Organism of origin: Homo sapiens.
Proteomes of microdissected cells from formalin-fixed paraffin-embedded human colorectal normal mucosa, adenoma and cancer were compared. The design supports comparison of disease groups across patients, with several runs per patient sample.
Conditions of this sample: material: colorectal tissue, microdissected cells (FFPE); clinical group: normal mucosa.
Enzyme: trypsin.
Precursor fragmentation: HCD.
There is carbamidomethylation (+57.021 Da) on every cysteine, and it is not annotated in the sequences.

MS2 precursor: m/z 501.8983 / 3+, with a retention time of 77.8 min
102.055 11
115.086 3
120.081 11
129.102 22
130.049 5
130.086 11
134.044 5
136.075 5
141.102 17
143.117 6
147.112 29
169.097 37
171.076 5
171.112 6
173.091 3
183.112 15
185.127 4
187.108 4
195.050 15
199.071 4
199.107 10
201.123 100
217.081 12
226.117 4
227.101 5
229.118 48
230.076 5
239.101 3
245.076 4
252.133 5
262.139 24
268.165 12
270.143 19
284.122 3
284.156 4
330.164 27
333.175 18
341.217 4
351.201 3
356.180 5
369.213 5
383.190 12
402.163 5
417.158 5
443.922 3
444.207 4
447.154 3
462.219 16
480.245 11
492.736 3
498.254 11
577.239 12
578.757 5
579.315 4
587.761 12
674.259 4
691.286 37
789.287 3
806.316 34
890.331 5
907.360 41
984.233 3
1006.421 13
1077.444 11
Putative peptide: DLTPAVTDNDEADK - 99%
Mods: none
Calculated monoisotopic mass: 1502.6736 Da
Intensity explained: 81%
Protein's organism: Homo sapiens
Measured neutral mass: 1502.673 Da
Matched peaks: 147.112 is y1 | 262.139 is y2 | 333.175 is y3 | 462.219 is y4 | 577.239 is y5 | 691.286 is y6 | 806.316 is y7 | 907.360 is y8 | 1006.421 is y9 | 587.761 is y11²⁺ | 229.118 is b2 | 330.164 is b3 | 498.254 is b5 | 129.102 is y1-H2O | 130.086 is y1-NH3 | 444.207 is y4-H2O | 674.259 is y6-NH3 | 789.287 is y7-NH3 | 890.331 is y8-NH3 | 578.757 is y11-H2O²⁺ | 480.245 is b5-H2O | 579.315 is b6-H2O | 201.123 is a2 | 141.102 is PA-CO internal | 143.117 is AV-CO internal | 169.097 is PA internal | 171.112 is AV internal | 199.071 is TD-H2O internal | 199.107 is TP internal | 217.081 is TD internal | 230.076 is DN internal | 245.076 is DE internal | 252.133 is TPA-H2O internal | 268.165 is PAV internal | 270.143 is TPA internal | 369.213 is TPAV internal | 102.055 is imm E